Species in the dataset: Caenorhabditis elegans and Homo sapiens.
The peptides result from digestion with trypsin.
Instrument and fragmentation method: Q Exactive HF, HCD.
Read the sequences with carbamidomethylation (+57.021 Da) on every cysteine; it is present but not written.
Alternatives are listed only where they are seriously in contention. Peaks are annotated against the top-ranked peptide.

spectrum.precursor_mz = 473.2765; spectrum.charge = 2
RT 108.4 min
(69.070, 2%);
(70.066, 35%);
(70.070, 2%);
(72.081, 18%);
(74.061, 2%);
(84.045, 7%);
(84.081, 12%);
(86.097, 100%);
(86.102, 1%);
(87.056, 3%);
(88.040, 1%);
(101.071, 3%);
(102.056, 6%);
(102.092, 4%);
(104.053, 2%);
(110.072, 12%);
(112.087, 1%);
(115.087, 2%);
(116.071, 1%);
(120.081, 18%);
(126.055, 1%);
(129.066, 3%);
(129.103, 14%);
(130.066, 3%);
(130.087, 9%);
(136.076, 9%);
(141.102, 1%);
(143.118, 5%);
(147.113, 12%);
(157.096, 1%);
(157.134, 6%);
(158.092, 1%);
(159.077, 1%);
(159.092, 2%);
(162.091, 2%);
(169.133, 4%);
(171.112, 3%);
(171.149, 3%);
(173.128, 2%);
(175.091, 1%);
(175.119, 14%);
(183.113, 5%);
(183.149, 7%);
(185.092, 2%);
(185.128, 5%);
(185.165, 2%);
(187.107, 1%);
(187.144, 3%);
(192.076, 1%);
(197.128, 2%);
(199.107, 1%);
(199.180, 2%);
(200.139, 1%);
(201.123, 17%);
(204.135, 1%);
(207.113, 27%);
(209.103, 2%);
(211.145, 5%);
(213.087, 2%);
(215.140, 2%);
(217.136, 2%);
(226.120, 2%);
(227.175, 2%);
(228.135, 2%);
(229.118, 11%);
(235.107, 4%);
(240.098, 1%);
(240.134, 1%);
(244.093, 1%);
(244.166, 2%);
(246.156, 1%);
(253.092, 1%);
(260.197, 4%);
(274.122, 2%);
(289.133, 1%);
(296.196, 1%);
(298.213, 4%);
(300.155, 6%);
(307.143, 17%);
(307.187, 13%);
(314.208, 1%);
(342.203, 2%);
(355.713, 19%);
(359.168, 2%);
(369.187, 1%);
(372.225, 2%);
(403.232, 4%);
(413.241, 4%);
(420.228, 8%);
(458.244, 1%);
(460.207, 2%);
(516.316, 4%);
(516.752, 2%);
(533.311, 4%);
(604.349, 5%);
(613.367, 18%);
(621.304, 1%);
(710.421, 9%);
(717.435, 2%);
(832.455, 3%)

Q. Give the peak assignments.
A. 147.113 y1, 307.143 y2, 420.228 y3, 533.311 y4, 604.349 y5, 717.435 y6, 832.455 y7, 229.118 b2, 342.203 b3, 413.241 b4, 129.103 y1-H2O, 130.087 y1-NH3, 289.133 y2-H2O, 201.123 a2, 314.208 a3, 298.213 int(LAI), 300.155 int(DLA), 458.244 int(AIIC), 84.081 imm(K-NH3), 86.097 imm(L/I), 88.040 imm(D)

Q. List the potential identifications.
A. {"IDLAIICK": 0.99}